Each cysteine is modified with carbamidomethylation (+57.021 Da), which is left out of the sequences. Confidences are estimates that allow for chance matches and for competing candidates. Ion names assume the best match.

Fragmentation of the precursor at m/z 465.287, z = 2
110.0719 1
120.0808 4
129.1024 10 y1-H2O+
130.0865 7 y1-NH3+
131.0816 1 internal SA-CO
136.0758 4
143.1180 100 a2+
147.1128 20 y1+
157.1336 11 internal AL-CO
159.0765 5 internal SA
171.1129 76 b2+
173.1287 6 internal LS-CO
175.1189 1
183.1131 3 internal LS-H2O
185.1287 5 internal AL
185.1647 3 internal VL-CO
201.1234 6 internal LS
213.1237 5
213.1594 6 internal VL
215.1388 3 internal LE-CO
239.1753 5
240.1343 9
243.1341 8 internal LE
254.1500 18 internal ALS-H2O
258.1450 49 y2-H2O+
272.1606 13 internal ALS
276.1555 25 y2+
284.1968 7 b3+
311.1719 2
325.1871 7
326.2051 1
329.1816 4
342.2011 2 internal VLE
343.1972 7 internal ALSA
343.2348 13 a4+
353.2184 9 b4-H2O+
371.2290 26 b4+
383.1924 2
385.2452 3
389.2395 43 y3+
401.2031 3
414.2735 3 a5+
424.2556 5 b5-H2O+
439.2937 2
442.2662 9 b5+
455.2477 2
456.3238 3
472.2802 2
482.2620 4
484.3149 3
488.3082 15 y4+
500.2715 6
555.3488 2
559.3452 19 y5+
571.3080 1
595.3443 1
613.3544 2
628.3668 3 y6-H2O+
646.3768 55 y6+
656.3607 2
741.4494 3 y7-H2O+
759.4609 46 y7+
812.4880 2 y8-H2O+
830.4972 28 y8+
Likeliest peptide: VALSAVLEK (prob. 0.99)
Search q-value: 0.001
Protein match: Aminopeptidase (LOC118272319, A0A9R0DLI3)
Location: 592-600
Species: Spodoptera frugiperda
Residues the ladder does not order: none

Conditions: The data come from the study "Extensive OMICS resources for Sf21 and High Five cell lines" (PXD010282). Species in the dataset: Spodoptera frugiperda and Trichoplusia ni. Recorded for this sample: strain: Sf21; material: cells; extract: tryptic peptides, high pH reversed-phase prefractionated; method: MaxQuant Andromeda peak list, HCD FTMS. Proteins were proteolysed with trypsin. Where isotope peaks gave a fragment's charge, it was converted to its singly charged m/z.